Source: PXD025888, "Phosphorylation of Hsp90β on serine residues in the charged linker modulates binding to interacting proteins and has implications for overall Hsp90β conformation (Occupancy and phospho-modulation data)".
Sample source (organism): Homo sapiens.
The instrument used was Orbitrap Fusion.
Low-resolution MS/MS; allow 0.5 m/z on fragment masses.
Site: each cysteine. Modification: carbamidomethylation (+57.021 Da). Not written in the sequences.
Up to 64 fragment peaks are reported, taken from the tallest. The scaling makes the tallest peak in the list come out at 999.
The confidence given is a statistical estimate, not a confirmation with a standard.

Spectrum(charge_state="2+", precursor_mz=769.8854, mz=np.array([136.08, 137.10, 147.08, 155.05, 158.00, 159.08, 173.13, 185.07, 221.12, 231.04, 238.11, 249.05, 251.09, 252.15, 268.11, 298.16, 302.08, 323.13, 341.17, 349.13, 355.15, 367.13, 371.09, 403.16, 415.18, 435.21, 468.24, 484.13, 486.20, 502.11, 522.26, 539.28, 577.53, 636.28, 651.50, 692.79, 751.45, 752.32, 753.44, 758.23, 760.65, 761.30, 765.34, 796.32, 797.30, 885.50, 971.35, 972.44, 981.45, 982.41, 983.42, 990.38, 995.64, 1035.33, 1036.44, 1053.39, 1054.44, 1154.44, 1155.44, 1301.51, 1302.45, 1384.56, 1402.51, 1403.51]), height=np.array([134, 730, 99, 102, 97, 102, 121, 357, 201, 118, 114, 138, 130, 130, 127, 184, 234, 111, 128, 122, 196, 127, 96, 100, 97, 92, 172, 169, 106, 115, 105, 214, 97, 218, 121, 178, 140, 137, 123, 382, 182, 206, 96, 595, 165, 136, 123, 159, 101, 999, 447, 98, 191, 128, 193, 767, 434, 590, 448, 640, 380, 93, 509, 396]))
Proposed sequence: K(+8.01)TFTAWCNSHLR(+10.01)
Posterior probability: 0.99
Mods: a heavy SILAC label on K1 and a heavy SILAC label on R12; Chemical formula: C55[13C]12H101N15[15N]6O18S; Matched intensity: 62%; Bond coverage: 11 of 11
Assigned peaks:
982.41,y7
1053.39,y8
1301.51,y10
796.32,y6
1154.44,y9
1402.51,y11
1155.44,y9 iso1
983.42,y7 iso1
1054.44,y8 iso1
1403.51,y11 iso1
1302.45,y10 iso1
185.07,y1
636.28,y5
539.28,b5-H2O
221.12,b2-NH3
1036.44,y8-NH3
298.16,y2
760.65,precursor-H2O++
468.24,b4-H2O
797.30,y6 iso1
367.13,b3-H2O
651.50,y10++
238.11,b2
486.20,b4
522.26,y4
159.08,imm(W)
1384.56,y11-H2O
435.21,y3